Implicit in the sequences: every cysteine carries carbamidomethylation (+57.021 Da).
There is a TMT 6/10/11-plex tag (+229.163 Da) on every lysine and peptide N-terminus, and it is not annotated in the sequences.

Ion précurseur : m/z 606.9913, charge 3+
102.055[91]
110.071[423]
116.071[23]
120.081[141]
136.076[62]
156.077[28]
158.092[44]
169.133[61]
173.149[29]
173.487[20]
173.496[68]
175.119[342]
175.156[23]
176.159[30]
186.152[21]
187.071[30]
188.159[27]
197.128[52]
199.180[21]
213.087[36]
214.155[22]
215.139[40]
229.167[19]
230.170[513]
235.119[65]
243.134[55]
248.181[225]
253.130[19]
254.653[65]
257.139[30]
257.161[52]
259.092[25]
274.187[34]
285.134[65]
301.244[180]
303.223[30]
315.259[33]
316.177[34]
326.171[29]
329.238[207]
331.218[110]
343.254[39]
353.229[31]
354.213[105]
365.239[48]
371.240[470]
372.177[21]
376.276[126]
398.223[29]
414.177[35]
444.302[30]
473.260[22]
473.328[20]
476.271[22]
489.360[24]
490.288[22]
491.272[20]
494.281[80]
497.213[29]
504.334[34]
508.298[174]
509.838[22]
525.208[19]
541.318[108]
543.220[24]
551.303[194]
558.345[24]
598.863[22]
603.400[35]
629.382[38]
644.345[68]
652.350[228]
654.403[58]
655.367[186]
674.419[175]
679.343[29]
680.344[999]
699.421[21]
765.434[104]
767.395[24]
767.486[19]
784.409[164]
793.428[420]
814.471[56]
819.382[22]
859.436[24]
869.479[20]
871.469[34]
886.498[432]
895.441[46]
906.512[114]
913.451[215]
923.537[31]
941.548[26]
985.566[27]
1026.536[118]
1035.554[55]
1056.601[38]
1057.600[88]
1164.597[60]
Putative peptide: TYGEILEEFHPVR (99%)
PTMs: only the fixed ones; Chemical formula: C81[13C]4H128N19[15N]O24; Bond coverage: 12 of 12; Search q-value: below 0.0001; Protein: NADH dehydrogenase [ubiquinone] 1 subunit C2 (NDUFC2, A0A4X1UCN9); Location: 110-122; Species: Sus scrofa; Observed mass: 1817.952 Da
Identified fragments:
y1 175.119
y2 274.187
y3 371.240
y4 508.298
y4++ 254.653
y5 655.367
y6 784.409
y7 913.451
y8 1026.536
b1 331.218
b2 494.281
b3 551.303
b4 680.344
b5 793.428
b6 906.512
b7 1035.554
b8 1164.597
y1-NH3 158.092
y2-NH3 257.161
y3-H2O 353.229
y3-NH3 354.213
y4-H2O 490.288
y4-NH3 491.272
y7-H2O 895.441
b2-H2O 476.271
a1 303.223
a4 652.350
a5 765.434
internal PV-CO 169.133
internal GE 187.071
internal PV 197.128
internal EI-CO 215.139
internal HP 235.119
internal EI 243.134
internal FH-CO 257.139
internal EE 259.092
internal FH 285.134
internal LEE 372.177
internal EFH 414.177
internal EEFH 543.220
immonium E 102.055
immonium H 110.071
immonium F 120.081
immonium Y 136.076
cleaved tag 230.170

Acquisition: Material from Sus scrofa domesticus was analysed. Digest: trypsin. Recorded with HCD fragmentation (instrument: Orbitrap Fusion).